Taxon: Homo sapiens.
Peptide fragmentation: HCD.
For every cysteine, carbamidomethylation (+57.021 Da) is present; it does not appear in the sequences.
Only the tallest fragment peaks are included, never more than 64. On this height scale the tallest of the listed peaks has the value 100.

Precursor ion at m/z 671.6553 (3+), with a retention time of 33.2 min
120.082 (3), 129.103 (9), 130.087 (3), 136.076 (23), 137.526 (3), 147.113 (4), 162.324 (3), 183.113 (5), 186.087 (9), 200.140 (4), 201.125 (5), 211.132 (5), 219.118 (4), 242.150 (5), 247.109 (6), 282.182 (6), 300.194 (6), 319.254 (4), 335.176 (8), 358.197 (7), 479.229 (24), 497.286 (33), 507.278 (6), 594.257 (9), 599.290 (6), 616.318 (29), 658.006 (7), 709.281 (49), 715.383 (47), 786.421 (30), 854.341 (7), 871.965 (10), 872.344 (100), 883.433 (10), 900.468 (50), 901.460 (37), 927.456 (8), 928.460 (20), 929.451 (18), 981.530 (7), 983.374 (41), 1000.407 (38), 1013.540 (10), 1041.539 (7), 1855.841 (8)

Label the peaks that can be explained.
y1 = 147.113, y3 = 335.176, y5 = 479.229, y6 = 594.257, y7 = 709.281, y8 = 872.344, y9 = 1000.407, b5 = 616.318, b6 = 715.383, b6²⁺ = 358.197, b7 = 786.421, b8 = 900.468, b9 = 1013.540, b9²⁺ = 507.278, y1-H2O = 129.103, y1-NH3 = 130.087, y8-H2O = 854.341, y9-NH3 = 983.374, b3-NH3²⁺ = 186.087, b5-NH3 = 599.290, b8-NH3 = 883.433, internal LQ = 242.150, Imm-Y = 136.076

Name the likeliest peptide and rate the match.
KMQEVVANLQYDDGSGMK
Match confidence: secure, 99%